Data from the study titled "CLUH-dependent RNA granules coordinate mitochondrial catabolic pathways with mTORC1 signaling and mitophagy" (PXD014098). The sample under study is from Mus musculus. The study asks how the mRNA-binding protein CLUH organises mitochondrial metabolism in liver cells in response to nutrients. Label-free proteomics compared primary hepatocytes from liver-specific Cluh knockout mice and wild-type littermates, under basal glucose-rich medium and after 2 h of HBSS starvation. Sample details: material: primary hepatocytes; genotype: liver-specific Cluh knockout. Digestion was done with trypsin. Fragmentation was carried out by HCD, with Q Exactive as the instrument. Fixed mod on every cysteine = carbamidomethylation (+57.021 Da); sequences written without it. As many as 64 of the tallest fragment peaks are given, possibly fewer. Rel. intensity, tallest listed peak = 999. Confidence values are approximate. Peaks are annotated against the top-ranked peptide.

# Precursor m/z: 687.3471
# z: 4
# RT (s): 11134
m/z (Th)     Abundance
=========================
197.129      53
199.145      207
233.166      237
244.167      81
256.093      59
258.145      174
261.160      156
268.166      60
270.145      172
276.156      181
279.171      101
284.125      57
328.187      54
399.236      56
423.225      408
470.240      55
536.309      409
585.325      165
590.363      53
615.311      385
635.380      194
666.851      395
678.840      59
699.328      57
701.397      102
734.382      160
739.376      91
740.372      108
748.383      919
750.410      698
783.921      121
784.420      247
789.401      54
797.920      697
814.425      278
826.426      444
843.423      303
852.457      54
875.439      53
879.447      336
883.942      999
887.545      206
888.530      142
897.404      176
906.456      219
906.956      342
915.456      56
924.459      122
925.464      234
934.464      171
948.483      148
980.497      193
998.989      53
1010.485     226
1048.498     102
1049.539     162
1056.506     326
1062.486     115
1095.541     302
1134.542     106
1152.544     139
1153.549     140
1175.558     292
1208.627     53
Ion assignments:
276.156 → y2
423.225 → y3
536.309 → y4
635.380 → y5
750.410 → y6
879.447 → y7
980.497 → y8
1152.544 → y10
399.236 → b3
615.311 → b5
843.423 → b7
585.325 → b10(2+)
666.851 → b11(2+)
748.383 → b12(2+)
797.920 → b13(2+)
826.426 → b14(2+)
883.942 → b15(2+)
934.464 → b16(2+)
998.989 → b17(2+)
1056.506 → b18(2+)
258.145 → y2-H2O
1134.542 → y10-H2O
699.328 → y12-NH3(2+)
915.456 → y15-NH3(2+)
739.376 → b12-H2O(2+)
789.401 → b13-NH3(2+)
925.464 → b16-H2O(2+)
233.166 → int. LF-CO
261.160 → int. LF
328.187 → int. DVL
1153.549 → y10+i
Sequence: RLESELDGLRYYVGDTEDVLFEK
Certainty: 99%
Formula: C122H188N30O42; Monoisotopic mass: 2745.3497 Da; Matched intensity: 65%; Cleavages seen: 15 of 22; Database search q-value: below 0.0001; Species: Mus musculus; Residues the ladder does not order: R1-E3, S4-E5, L6-D7, G8-R10, E22-K23